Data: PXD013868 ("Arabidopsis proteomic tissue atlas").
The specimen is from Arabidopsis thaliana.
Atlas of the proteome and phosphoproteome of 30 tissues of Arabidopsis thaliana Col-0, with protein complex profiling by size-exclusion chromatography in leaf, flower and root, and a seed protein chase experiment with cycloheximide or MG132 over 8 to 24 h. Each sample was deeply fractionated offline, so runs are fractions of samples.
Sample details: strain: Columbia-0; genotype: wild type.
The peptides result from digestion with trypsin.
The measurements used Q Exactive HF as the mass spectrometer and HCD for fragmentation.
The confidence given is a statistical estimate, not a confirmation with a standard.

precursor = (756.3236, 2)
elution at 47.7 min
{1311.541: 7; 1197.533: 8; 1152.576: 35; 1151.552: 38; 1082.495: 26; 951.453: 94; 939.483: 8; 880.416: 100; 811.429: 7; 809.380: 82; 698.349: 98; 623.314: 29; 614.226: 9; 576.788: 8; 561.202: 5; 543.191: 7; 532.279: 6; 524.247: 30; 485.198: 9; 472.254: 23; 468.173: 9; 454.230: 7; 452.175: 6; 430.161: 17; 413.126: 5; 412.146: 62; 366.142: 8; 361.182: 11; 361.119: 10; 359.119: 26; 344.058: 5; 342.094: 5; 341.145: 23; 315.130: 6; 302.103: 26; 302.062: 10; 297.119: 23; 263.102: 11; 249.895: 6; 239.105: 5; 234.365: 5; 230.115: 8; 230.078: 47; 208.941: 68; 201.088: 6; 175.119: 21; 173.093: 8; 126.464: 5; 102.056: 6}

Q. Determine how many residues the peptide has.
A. 14 amino acid residues.

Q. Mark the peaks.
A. a1+ at 102.056, a2+ at 173.093, y1+ at 175.119, b2+ at 201.088, b3-H2O+ at 297.119, b3+ at 315.130, internal NDM at 361.119, y3+ at 361.182, b4-H2O+ at 412.146, b4-NH3+ at 413.126, b4+ at 430.161, y4+ at 524.247, b5-H2O+ at 543.191, b5+ at 561.202, b6-H2O+ at 614.226, y5+ at 623.314, y7+ at 809.380, y8+ at 880.416, y9+ at 951.453, y10+ at 1082.495, y11+ at 1197.533

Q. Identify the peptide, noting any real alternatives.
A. EANDMAAGEVYGER, high, 99%
Probably mixed in: NDEPDQLPEPAER/2 at m/z 755.34, with b2+ at 230.078, b3+ at 359.119, y4+ at 472.254, y6+ at 698.349, y7+ at 811.429